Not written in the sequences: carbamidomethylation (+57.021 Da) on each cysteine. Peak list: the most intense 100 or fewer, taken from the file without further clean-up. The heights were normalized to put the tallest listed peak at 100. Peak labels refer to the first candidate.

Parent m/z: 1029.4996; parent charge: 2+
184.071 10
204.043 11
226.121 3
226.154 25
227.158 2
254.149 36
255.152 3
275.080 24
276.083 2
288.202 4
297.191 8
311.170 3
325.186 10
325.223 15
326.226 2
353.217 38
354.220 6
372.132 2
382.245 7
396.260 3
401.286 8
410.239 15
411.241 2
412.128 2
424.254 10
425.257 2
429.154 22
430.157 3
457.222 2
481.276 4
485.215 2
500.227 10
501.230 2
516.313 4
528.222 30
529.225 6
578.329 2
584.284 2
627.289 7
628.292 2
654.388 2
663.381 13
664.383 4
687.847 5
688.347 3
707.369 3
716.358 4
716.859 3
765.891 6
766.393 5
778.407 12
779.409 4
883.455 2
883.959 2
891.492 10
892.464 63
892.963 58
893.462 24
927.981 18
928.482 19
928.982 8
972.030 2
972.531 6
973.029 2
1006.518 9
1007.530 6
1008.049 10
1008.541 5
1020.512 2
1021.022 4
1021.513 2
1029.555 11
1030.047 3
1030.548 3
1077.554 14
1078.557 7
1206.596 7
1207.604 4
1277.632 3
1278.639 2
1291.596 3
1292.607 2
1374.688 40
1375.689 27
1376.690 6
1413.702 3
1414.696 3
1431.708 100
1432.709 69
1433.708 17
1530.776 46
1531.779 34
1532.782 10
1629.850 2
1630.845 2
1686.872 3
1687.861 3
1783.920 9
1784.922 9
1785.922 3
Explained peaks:
288.202  y2 +IR
401.286  y3 +I
516.313  y4 +D
663.381  y5 +F
778.407  y6 +D
891.492  y7 +I
1006.518  y8 +D
1077.554  y9 +A
1206.596  y10 +E
1277.632  y11 +A
1374.688  y12 +P
687.847  y12²⁺
1431.708  y13 +G
716.358  y13²⁺
1530.776  y14 +V
765.891  y14²⁺
1629.850  y15 +V
1686.872  y16 +G
1783.920  y17 +P
892.464  y17²⁺
927.981  y18²⁺ +A
204.043  b1 +[Carbamyl]-C
275.080  b2 +A
372.132  b3 +P
429.154  b4 +G
528.222  b5 +V
627.289  b6 +V
1413.702  y13-H2O
883.455  y17-H2O²⁺
500.227  a5
254.149  internal PGV
325.186  internal APGV
353.217  internal PGVV
410.239  internal PGVVG
255.152  internal PGV iso1
276.083  b2 iso1
354.220  internal PGVV iso1
411.241  internal PGVVG iso1
430.157  b4 iso1
501.230  a5 iso1
529.225  b5 iso1
628.292  b6 iso1
664.383  y5 iso1
688.347  y12²⁺ iso1
716.859  y13²⁺ iso1
766.393  y14²⁺ iso1
779.409  y6 iso1
883.959  y17-H2O²⁺ iso1
892.963  y17²⁺ iso1
893.462  y17²⁺ iso2
928.482  y18²⁺ iso1
928.982  y18²⁺ iso2
1007.530  y8 iso1
1008.541  y8 iso2
1078.557  y9 iso1
1207.604  y10 iso1
1278.639  y11 iso1
1375.689  y12 iso1
1376.690  y12 iso2
1414.696  y13-H2O iso1
1432.709  y13 iso1
1433.708  y13 iso2
1531.779  y14 iso1
1532.782  y14 iso2
1630.845  y15 iso1
1784.922  y17 iso1
1785.922  y17 iso2
Possible sequences: {"[Carbamyl]-CAPGVVGPAEADIDFDIIR": "99%"}
Mods: carbamylation on the N-terminus
Chemical formula: C89H140N24O30S
Theoretical neutral mass: 2056.9888 Da
Precursor error: -2.0 ppm
Matched intensity: 86%
Bonds covered: 17 of 18
Protein match: Filamin-A (FLNA, P21333)
Position in protein: 810-828
Species: Homo sapiens
Order not shown by the fragments: I18-R19

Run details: Sampled organism(s): Homo sapiens. Sample details: strain: BT-474; material: cultured breast cancer cells; extract: full proteome, hydrophilic strong anion exchange fractionation; fraction: 17. Protease for the digest: trypsin. How were the ions fragmented? By HCD.